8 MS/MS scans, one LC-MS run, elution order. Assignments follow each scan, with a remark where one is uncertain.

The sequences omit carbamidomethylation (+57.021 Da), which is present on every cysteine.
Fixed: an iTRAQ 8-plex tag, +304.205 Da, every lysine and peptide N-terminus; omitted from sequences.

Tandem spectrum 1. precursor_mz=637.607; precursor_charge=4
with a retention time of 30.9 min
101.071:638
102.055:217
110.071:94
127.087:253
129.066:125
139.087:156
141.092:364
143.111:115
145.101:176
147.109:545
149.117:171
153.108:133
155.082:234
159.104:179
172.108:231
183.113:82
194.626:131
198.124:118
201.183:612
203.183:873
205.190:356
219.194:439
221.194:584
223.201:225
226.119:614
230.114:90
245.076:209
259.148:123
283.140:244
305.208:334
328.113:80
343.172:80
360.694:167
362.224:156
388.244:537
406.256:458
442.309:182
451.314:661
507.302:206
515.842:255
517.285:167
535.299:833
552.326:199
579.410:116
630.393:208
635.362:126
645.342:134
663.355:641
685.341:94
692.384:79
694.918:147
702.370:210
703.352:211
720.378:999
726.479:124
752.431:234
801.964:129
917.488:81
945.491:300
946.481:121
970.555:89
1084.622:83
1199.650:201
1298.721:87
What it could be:
#1 TEQGPQVDETQFKK	confident, 99%
Theoretical neutral mass: 2546.4108 Da; Intensity explained: 45%; From protein: aldehyde dehydrogenase (NAD(+)) (ALDH2, A0A8C2RNY7); Organism: Capra hircus
Annotated peaks: 451.314 [y1], 442.309 [y2++], 515.842 [y3++], 630.393 [y5++], 694.918 [y6++], 752.431 [y7++], 801.964 [y8++], 406.256 [b1], 535.299 [b2], 663.355 [b3], 720.378 [b4], 945.491 [b6], 517.285 [b2-H2O], 645.342 [b3-H2O], 702.370 [b4-H2O], 703.352 [b4-NH3], 507.302 [a2], 635.362 [a3], 692.384 [a4], 917.488 [a6], 283.140 [internal QGP], 101.071 [imm. Q], 102.055 [imm. E], 305.208 [cleaved tag]

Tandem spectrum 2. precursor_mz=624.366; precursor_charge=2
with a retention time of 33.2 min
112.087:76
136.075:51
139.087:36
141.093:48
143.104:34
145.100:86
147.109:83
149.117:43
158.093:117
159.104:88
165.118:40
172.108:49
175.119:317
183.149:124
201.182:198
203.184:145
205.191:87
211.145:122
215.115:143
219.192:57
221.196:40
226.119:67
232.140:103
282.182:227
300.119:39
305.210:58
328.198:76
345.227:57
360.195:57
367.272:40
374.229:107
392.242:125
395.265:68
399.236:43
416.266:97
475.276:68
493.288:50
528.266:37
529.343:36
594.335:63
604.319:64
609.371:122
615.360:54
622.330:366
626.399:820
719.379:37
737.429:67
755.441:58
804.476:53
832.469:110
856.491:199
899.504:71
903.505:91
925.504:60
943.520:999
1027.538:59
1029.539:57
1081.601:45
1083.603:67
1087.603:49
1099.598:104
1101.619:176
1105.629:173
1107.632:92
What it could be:
#1 STEPLALGR	confident, 99%
Theoretical neutral mass: 1246.7188 Da; Intensity explained: 54%
Annotated peaks: 175.119 [y1], 232.140 [y2], 345.227 [y3], 416.266 [y4], 529.343 [y5], 626.399 [y6], 755.441 [y7], 856.491 [y8], 392.242 [b1], 493.288 [b2], 622.330 [b3], 719.379 [b4], 832.469 [b5], 903.505 [b6], 158.093 [y1-NH3], 215.115 [y2-NH3], 328.198 [y3-NH3], 399.236 [y4-NH3], 609.371 [y6-NH3], 737.429 [y7-H2O], 475.276 [b2-H2O], 604.319 [b3-H2O], 594.335 [a3], 804.476 [a5], 615.360 [parent-H2O++], 183.149 [internal PL-CO], 211.145 [internal PL], 282.182 [internal PLA], 395.265 [internal PLAL], 112.087 [imm. R-NH3], 305.210 [cleaved tag]

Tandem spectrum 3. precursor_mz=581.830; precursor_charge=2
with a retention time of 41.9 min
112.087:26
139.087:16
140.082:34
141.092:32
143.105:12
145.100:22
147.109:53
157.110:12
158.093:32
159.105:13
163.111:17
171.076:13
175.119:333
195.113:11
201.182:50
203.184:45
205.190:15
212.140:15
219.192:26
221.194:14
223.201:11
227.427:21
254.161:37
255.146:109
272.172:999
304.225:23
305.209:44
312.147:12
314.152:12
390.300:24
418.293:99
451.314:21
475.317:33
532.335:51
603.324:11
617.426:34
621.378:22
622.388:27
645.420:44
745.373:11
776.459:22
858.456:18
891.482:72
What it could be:
#1 LGGLMDPR	confident, 99%
Theoretical neutral mass: 1161.6483 Da; Intensity explained: 77%
Annotated peaks: 175.119 [y1], 272.172 [y2], 745.373 [y7], 418.293 [b1], 475.317 [b2], 532.335 [b3], 645.420 [b4], 776.459 [b5], 891.482 [b6], 158.093 [y1-NH3], 254.161 [y2-H2O], 255.146 [y2-NH3], 390.300 [a1], 617.426 [a4], 112.087 [imm. R-NH3], 305.209 [cleaved tag]

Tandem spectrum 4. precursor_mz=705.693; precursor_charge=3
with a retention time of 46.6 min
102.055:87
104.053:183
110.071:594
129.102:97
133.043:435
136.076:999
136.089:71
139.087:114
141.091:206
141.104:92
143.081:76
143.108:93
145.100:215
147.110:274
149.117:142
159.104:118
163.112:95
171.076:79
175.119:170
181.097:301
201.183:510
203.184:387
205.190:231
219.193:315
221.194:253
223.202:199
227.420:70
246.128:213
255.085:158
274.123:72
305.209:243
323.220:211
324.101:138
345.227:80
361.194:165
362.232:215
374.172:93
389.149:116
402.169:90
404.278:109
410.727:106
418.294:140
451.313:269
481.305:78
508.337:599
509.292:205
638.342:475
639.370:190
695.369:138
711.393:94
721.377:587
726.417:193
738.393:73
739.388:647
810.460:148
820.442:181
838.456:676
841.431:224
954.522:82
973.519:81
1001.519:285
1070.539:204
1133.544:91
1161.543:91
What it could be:
#1 GFETVYCIDSMGK	confident, 99%
Theoretical neutral mass: 2114.0638 Da; Intensity explained: 55%; From protein: Polypeptide N-acetylgalactosaminyltransferase (GALNT7, A0A452E387); Organism: Capra hircus
Annotated peaks: 451.313 [y1], 508.337 [y2], 639.370 [y3], 726.417 [y4], 841.431 [y5], 954.522 [y6], 362.232 [b1], 509.292 [b2], 638.342 [b3], 739.388 [b4], 838.456 [b5], 1001.519 [b6], 1161.543 [b7], 721.377 [b4-H2O], 820.442 [b5-H2O], 481.305 [a2], 711.393 [a4], 810.460 [a5], 973.519 [a6], 246.128 [internal CI-CO], 274.123 [internal CI], 324.101 [internal YC], 389.149 [internal CID], 102.055 [imm. E], 104.053 [imm. M], 133.043 [imm. C(cam)], 136.076 [imm. Y], 305.209 [cleaved tag]

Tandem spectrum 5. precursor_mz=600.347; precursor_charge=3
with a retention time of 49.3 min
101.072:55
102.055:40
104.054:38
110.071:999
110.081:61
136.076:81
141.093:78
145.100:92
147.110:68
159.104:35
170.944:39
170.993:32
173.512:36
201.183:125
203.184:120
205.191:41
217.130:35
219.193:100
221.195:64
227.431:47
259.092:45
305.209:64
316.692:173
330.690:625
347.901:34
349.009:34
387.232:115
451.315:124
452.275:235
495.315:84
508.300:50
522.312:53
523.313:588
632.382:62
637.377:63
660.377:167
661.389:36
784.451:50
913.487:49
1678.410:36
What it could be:
#1 FAHLLEFGEK	confident, 99%
Theoretical neutral mass: 1798.0239 Da; Intensity explained: 68%; From protein: Brf1 TBP-binding domain-containing protein (A0A8C2Y3T1); Organism: Capra hircus
Annotated peaks: 451.315 [y1], 637.377 [y3], 784.451 [y4], 913.487 [y5], 452.275 [b1], 523.313 [b2], 660.377 [b3], 330.690 [b3++], 387.232 [b4++], 508.300 [b6++], 495.315 [a2], 632.382 [a3], 102.055 [imm. E], 110.071 [imm. H], 305.209 [cleaved tag]

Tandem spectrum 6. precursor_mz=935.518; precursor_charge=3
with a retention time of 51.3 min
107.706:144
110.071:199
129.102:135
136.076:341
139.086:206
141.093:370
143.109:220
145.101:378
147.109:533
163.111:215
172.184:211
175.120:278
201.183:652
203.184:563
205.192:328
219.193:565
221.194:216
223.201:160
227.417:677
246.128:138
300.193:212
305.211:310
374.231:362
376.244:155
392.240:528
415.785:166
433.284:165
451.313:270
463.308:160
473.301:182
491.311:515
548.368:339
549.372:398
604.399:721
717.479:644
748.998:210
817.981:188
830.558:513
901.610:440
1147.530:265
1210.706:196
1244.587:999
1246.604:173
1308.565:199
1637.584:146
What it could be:
#1 SVLLLAYKPM(ox)EGNFEEIAR	probable, 90%
Theoretical neutral mass: 2803.5404 Da; Intensity explained: 41%
Annotated peaks: 175.120 [y1], 1308.565 [y11], 392.240 [b1], 491.311 [b2], 604.399 [b3], 717.479 [b4], 830.558 [b5], 901.610 [b6], 748.998 [b8++], 1147.530 [y10-CH4SO], 1244.587 [y11-CH4SO], 473.301 [b2-H2O], 136.076 [imm. Y], 305.211 [cleaved tag]

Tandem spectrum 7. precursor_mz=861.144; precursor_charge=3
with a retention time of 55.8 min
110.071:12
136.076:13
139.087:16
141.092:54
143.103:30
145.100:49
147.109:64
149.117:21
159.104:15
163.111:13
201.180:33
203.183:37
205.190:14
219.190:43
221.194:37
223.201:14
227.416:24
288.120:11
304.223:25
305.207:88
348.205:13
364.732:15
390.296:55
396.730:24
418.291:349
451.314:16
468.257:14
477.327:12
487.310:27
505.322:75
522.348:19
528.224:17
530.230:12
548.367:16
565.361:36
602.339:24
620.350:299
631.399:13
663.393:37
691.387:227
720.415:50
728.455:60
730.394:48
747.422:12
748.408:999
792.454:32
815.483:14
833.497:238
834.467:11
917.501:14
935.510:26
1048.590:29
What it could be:
#1 IFPGDTILETGEVIPPM(ox)K	probable, 90%
Theoretical neutral mass: 2580.4334 Da; Intensity explained: 20%; From protein: NADH dehydrogenase [ubiquinone] 1 beta subcomplex subunit 6 (NDUFB6, A0A452GBL7); Organism: Capra hircus
Annotated peaks: 451.314 [y1], 348.205 [y3++], 792.454 [y4], 396.730 [y4++], 418.291 [b1], 565.361 [b2], 834.467 [b5], 935.510 [b6], 1048.590 [b7], 631.399 [y3-CH4SO], 728.455 [y4-CH4SO], 364.732 [y4-CH4SO++], 917.501 [b6-H2O], 390.296 [a1]

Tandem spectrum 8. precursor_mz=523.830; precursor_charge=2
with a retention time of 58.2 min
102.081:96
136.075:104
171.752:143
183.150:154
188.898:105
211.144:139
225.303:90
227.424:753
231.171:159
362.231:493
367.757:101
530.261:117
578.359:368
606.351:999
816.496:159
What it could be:
#1 GPFPILV	possible, 40%
#2 GPFPIIV	possible, 40%
Annotated peaks (best match): 231.171 [y2], 362.231 [b1], 606.351 [b3], 816.496 [b5], 578.359 [a3], 183.150 [internal PI-CO], 211.144 [internal PI]

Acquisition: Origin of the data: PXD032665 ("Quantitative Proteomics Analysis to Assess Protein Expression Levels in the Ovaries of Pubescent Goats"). Taxonomy: Capra hircus. Sample details: strain: Anhui white goat; material: ovary; itraq mix: prepubertal and pubertal ovaries. For digestion, trypsin was used. Acquisition instrument: Q Exactive HF.